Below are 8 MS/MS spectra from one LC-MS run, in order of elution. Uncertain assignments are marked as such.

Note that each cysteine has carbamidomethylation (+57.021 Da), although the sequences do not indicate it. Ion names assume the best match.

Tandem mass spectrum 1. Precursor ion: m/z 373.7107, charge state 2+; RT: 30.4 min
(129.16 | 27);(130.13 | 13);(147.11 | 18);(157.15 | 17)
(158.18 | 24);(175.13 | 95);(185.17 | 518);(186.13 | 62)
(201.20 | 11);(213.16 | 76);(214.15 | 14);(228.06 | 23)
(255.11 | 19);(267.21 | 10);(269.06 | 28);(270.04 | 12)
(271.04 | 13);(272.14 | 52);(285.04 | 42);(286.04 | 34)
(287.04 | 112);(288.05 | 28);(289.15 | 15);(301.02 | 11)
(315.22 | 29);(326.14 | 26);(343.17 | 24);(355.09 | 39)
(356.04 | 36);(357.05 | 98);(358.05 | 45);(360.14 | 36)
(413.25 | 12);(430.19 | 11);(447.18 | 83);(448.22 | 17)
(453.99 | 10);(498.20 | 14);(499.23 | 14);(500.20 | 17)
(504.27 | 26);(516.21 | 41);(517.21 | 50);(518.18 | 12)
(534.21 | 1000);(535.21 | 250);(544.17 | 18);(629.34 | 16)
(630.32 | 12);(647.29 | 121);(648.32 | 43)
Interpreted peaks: {"175.13": "y1 +R", "360.14": "y3 +AN", "447.18": "y4 +S", "534.21": "y5 +S", "647.29": "y6 +I", "213.16": "b2 +VI", "343.17": "y3-NH3", "516.21": "y5-H2O", "517.21": "y5-NH3", "185.17": "a2", "448.22": "y4+i", "518.18": "y5-NH3+i", "535.21": "y5+i", "648.32": "y6+i"}
Possible peptides:
1. VISSANR - 98%
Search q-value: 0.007 | Precursor neutral mass: 745.407 Da

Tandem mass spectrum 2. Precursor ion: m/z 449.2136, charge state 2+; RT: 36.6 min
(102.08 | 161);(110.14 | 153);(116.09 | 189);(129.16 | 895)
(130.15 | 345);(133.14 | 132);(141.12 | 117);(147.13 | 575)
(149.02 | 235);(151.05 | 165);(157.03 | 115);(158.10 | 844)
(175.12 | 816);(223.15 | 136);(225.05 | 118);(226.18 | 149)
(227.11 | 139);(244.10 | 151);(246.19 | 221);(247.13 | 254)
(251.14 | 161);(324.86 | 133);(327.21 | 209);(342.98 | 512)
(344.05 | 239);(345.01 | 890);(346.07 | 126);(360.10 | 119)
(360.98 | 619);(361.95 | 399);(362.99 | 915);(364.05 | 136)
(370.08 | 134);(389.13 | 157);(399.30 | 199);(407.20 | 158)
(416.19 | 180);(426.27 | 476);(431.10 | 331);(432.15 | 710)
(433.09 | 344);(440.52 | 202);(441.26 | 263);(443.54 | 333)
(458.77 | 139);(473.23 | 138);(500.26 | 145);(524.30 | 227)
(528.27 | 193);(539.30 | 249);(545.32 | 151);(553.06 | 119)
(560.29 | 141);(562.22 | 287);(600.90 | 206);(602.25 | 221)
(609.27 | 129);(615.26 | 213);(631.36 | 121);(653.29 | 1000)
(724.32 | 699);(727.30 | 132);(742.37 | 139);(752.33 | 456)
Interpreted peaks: nothing assigned
Possible peptides: no confident match
Precursor neutral mass: 896.413 Da

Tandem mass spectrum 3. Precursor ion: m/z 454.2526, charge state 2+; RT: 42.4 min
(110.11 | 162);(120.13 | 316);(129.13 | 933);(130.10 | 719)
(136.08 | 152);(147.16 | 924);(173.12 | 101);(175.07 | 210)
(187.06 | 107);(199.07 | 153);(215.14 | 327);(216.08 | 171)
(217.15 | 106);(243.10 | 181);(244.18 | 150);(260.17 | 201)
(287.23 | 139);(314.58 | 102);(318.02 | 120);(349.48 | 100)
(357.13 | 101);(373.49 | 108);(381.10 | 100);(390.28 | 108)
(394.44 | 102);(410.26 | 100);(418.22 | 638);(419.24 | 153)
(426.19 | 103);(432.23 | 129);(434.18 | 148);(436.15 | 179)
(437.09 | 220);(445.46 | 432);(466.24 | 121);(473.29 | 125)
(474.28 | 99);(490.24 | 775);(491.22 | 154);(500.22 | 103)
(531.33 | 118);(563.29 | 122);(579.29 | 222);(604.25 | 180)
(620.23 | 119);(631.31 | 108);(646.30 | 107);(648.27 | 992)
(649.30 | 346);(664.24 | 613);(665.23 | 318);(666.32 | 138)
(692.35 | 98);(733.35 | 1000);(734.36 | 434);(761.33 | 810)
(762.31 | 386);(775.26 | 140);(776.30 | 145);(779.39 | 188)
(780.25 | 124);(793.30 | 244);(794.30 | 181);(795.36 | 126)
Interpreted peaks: {"175.07": "y1 +R", "418.22": "y3 +NE", "260.17": "y4(2+) +T", "666.32": "y5 +F", "779.39": "y6 +L", "390.28": "y6(2+)", "490.24": "b4", "604.25": "b5 +N", "733.35": "b6 +E", "445.46": "precursor-H2O(2+)", "120.13": "imm F", "419.24": "y3+i", "491.22": "b4+i", "734.36": "b6+i"}
Possible peptides:
1. KLFTNER - 85%
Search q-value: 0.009 | From protein: Protein Spindly (Spdl1, Q923A2) | Location: 411-417 | Protein's organism: Mus musculus | Precursor neutral mass: 906.491 Da

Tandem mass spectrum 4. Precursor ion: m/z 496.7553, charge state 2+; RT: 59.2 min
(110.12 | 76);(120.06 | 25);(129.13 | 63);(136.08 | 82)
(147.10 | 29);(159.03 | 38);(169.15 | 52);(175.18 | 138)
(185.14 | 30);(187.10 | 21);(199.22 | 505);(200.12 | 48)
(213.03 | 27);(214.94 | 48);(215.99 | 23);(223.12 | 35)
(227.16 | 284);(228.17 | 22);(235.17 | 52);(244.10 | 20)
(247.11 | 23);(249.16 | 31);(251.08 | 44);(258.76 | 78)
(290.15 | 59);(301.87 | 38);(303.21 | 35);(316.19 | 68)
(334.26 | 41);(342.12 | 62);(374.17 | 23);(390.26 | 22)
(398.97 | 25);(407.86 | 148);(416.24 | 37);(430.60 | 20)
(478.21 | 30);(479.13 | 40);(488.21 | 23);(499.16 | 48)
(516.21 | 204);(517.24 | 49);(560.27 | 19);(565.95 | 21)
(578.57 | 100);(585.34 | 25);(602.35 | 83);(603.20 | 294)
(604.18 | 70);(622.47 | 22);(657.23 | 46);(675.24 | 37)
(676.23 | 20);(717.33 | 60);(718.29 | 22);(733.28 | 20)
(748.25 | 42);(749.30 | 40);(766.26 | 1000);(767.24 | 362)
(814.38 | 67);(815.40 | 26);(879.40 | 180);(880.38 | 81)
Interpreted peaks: {"175.18": "y1 +R", "290.15": "y2 +D", "516.21": "y4 +PE", "603.20": "y5 +S", "766.26": "y6 +Y", "879.40": "y7 +L", "227.16": "b2 +IL", "390.26": "b3 +Y", "499.16": "y4-NH3", "585.34": "y5-H2O", "748.25": "y6-H2O", "199.22": "a2", "136.08": "imm Y", "517.24": "y4+i", "604.18": "y5+i", "767.24": "y6+i", "880.38": "y7+i"}
Possible peptides:
1. ILYSPEDR - 95%
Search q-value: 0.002 | From protein: SPOC domain-containing protein 1 (Spocd1, B1ASB6) | Location: 854-861 | Protein's organism: Mus musculus | Precursor neutral mass: 991.496 Da

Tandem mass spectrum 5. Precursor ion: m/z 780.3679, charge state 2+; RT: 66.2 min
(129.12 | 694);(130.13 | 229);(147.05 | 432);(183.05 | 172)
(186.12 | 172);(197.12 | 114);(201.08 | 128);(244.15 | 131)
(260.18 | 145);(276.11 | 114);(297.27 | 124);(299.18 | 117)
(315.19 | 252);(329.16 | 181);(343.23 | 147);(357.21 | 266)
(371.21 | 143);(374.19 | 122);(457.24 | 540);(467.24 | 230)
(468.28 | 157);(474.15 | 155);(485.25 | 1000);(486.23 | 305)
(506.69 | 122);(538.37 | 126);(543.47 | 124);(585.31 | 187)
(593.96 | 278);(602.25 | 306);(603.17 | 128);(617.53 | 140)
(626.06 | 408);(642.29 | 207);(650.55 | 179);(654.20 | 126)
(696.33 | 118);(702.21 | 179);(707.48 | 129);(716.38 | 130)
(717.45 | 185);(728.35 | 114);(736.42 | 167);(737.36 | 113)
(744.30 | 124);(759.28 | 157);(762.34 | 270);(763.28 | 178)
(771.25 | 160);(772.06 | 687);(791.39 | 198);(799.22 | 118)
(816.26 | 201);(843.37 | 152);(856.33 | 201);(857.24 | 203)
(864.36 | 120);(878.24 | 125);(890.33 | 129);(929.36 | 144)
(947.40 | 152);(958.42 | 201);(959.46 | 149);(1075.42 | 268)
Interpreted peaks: {"147.05": "y1 +K", "260.18": "y2 +L", "602.25": "y5 +DNL", "244.15": "b2 +EN", "474.15": "b4 +TE", "958.42": "b8", "129.12": "y1-H2O", "585.31": "y5-NH3", "457.24": "b4-NH3", "716.38": "y6 or b6", "771.25": "precursor-H2O(2+)", "603.17": "y5+i", "959.46": "b8+i"}
Possible peptides:
1. ENTENQQNDNLLK - 35%
2. KDMTHWRQNSEK - 10%
Precursor neutral mass: 1558.721 Da

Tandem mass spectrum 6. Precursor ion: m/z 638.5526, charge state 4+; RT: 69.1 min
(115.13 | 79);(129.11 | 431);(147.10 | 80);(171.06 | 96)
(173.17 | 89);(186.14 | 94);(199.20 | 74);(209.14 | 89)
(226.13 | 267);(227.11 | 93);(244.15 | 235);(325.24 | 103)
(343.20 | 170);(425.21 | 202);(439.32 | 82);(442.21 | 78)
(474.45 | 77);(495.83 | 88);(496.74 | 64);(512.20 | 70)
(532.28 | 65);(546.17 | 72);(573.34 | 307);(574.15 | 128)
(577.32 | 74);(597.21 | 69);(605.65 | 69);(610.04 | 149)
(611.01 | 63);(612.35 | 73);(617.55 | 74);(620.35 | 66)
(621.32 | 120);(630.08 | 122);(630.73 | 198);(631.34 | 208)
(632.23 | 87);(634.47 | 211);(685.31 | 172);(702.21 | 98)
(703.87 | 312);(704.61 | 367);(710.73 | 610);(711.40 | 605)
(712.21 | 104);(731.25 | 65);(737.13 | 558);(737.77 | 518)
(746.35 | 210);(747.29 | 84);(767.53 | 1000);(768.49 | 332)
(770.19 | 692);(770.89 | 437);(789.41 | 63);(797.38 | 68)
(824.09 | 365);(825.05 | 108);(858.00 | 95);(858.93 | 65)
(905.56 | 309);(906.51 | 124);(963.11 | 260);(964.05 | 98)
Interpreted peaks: nothing assigned
Possible peptides: unassigned
Precursor neutral mass: 2550.181 Da

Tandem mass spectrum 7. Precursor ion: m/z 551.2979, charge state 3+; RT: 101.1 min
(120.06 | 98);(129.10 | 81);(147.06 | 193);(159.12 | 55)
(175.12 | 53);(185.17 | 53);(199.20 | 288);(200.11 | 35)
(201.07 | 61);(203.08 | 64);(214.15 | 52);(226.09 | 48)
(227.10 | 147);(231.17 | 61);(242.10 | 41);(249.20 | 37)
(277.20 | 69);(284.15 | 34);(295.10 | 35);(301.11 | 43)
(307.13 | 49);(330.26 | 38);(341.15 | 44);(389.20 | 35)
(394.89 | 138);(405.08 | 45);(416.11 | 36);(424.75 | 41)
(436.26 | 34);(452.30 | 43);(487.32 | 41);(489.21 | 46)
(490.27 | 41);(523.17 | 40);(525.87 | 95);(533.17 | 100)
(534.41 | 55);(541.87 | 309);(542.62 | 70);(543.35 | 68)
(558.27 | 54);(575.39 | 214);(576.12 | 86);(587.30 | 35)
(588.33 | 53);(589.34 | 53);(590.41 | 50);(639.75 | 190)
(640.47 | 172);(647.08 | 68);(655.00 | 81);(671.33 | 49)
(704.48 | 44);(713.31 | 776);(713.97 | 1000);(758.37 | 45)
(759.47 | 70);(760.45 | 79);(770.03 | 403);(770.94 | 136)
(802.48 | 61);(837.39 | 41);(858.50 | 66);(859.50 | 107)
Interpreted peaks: {"175.12": "y1 +R", "389.20": "y3 +LT", "394.89": "y6(2+) +ENR", "452.30": "y7(2+) +D", "525.87": "y8(2+) +F", "575.39": "y9(2+) +V", "639.75": "y10(2+) +E", "713.31": "y11(2+) +F", "770.03": "y12(2+) +L", "227.10": "b2 +IL", "199.20": "a2", "120.06": "imm F"}
Possible peptides:
1. ILFEVFDENRLTR - 85%
2. LLFEVFDENRLTR - 15%
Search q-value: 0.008 | Precursor neutral mass: 1650.872 Da

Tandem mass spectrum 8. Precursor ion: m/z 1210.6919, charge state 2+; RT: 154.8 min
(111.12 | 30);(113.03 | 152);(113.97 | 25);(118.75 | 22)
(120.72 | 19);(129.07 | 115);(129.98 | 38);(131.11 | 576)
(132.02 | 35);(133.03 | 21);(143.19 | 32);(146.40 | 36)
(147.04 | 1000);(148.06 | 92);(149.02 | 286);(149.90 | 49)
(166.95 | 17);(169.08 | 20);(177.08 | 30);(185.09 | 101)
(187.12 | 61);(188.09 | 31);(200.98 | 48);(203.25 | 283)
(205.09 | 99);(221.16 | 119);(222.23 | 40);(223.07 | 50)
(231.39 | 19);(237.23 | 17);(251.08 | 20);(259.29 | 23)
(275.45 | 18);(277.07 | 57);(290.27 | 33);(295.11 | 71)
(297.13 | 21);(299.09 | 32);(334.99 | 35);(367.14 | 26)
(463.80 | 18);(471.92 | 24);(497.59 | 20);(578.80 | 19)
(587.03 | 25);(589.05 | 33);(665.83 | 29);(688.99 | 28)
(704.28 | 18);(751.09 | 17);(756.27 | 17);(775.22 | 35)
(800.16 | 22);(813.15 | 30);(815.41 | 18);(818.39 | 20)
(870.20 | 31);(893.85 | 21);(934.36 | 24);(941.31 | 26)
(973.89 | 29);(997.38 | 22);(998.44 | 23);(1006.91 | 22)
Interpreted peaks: nothing assigned
Possible peptides: no reliable match
Precursor neutral mass: 2419.369 Da

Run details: This one is from Mus musculus. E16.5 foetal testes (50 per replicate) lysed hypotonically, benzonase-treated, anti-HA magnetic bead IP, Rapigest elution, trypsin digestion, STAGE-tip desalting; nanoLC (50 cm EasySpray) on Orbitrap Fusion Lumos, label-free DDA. The sample: material: foetal testis; time: embryonic day 16.5; genotype: Spocd1 HA-tagged (Spocd1HA/+); treatment: benzonase; extract: anti-HA immunoprecipitation. The protease used was trypsin. The instrument in this experiment was Orbitrap Fusion Lumos; ions were fragmented by HCD. MS2 resolution: low (0.5 m/z tolerance).